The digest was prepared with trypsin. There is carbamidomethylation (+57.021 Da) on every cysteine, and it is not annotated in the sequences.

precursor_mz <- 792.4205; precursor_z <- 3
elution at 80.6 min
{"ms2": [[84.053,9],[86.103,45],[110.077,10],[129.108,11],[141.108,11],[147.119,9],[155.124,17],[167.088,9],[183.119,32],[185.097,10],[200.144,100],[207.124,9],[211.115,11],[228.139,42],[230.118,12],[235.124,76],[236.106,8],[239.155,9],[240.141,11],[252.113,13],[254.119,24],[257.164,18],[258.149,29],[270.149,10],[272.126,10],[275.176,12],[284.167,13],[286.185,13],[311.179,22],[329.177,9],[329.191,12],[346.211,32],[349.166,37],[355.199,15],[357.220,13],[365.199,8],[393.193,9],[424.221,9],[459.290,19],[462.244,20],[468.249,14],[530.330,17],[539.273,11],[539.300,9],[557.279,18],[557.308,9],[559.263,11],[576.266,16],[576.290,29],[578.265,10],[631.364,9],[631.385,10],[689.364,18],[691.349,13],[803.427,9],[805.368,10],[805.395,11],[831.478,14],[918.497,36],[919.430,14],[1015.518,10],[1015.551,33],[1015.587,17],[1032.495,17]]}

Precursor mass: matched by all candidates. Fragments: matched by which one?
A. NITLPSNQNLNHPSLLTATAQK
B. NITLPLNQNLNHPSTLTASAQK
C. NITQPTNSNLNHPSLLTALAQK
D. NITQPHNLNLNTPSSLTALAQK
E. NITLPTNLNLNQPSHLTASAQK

Option D, NITQPHNLNLNTPSSLTALAQK.

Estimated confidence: firm
Fragment annotation:
200.14  a2
235.12  internal-PH
228.14  b2
349.17  internal-PHN
918.50  b8
1015.55  b19(2+)
346.21  y3
576.29  internal-PHNLN
258.15  y2-NH3
254.12  internal-PSS-H2O
311.18  b3-H2O
462.24  internal-PHNL
459.29  y4
257.16  y5-NH3(2+)
1032.50  b9
1015.59  y10
530.33  y5
831.48  y8
357.22  internal-TALA
252.11  internal-HN
691.35  b6
275.18  y2
230.12  internal-TQ
805.40  b7
211.12  b2-NH3
272.13  internal-PSS
1015.52  b9-NH3
185.10  internal-PS
631.39  y6
207.12  internal-PH-CO
329.18  b3
365.20  internal-HNL